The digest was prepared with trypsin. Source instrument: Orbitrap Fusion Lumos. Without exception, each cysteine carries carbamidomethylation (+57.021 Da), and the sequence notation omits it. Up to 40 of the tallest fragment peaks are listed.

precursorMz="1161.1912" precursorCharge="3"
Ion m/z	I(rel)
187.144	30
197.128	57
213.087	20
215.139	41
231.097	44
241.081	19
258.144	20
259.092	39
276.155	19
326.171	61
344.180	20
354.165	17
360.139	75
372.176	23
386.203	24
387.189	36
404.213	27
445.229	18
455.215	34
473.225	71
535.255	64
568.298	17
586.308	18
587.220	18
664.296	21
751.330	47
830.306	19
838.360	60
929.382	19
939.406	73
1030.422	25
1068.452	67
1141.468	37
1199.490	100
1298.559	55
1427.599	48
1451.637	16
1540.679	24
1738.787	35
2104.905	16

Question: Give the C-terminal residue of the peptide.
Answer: K, that is, lysine.

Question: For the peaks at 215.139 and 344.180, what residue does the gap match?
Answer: A gap of 129.041 fits glutamate (E), residue mass 129.043.

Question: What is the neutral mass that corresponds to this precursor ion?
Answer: Multiplying (m/z − 1.00728) by 3 gives a neutral mass of 3480.552 Da.

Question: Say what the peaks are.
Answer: {"a2": 187.144, "b2-H2O": 197.128, "internal-TE-H2O": 213.087, "b2": 215.139, "internal-TE": 231.097, "internal-EE-H2O": 241.081, "y2-H2O": 258.144, "internal-EE": 259.092, "y2": 276.155, "b3-H2O": 326.171, "b3": 344.180, "internal-EEL-H2O": 354.165, "internal-TEE": 360.139, "internal-EEL": 372.176, "y3-H2O": 386.203, "y3-NH3": 387.189, "y3": 404.213, "a4": 445.229, "b4-H2O": 455.215, "b4": 473.225, "y4": 535.255, "b5-H2O": 568.298, "b5": 586.308, "y5": 664.296, "y6": 751.330, "y7": 838.360, "y8": 939.406, "y9": 1068.452, "y10": 1199.490, "y11": 1298.559, "y12": 1427.599, "y13": 1540.679, "y15": 1738.787, "y18": 2104.905}

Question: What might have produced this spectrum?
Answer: LTEELQTVENGYHDNPTLEVMETSSEMQEK (secure)